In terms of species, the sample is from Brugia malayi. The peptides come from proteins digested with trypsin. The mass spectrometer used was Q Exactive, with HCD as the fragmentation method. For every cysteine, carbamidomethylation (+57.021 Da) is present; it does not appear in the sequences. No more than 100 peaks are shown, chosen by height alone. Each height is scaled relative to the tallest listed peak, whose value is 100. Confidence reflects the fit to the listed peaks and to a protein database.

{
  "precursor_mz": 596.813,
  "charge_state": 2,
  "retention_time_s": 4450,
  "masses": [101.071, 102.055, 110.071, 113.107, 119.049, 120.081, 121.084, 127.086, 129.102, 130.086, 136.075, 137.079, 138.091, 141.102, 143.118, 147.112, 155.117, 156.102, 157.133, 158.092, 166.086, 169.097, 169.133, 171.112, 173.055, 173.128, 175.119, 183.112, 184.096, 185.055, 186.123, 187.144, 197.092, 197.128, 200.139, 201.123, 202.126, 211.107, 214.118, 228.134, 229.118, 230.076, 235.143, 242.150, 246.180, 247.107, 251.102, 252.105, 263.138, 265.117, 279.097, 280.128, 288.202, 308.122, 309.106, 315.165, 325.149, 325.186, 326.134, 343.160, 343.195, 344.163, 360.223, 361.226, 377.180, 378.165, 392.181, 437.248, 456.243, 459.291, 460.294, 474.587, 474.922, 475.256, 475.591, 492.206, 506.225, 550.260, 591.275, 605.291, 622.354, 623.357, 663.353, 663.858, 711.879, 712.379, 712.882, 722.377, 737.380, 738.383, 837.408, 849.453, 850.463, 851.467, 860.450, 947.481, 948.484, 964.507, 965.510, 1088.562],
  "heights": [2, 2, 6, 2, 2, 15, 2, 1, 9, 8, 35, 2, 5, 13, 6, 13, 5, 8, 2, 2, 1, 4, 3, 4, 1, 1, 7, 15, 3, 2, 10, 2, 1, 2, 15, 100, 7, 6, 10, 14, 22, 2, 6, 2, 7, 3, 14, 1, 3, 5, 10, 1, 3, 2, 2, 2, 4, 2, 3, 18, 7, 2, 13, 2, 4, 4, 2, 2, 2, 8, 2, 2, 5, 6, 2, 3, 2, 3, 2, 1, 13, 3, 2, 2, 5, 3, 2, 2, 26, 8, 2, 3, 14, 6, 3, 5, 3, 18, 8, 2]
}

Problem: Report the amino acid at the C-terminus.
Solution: K (lysine).

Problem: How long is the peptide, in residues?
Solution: 10 residues long.

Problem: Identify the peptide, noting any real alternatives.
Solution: DLNLDYVNVK 0.99

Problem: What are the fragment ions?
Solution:
129.10 → y1-H2O
130.09 → y1-NH3
136.08 → Y immonium
137.08 → Y immonium isotope
147.11 → y1
186.12 → internal-VN-CO
200.14 → internal-LN-CO
201.12 → a2
202.13 → a2 isotope
211.11 → b2-H2O
214.12 → internal-VN
228.13 → internal-LN
229.12 → b2
235.14 → internal-YV-CO
246.18 → y2
251.10 → internal-DY-CO
252.11 → internal-DY-CO isotope
263.14 → internal-YV
279.10 → internal-DY
315.17 → a3
325.15 → b3-H2O
326.13 → b3-NH3
343.16 → b3
343.20 → y3-NH3
344.16 → b3 isotope
360.22 → y3
361.23 → y3 isotope
377.18 → internal-YVN
378.17 → internal-DYV
392.18 → internal-LDY
456.24 → b4
459.29 → y4
460.29 → y4 isotope
492.21 → internal-DYVN
506.23 → internal-NLDY
622.35 → y5
623.36 → y5 isotope
737.38 → y6
738.38 → y6 isotope
850.46 → y7
851.47 → y7 isotope
947.48 → y8-NH3
948.48 → y8-NH3 isotope
964.51 → y8
965.51 → y8 isotope

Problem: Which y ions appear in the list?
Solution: y1, y2, y3, y4, y5, y6, y7 and y8.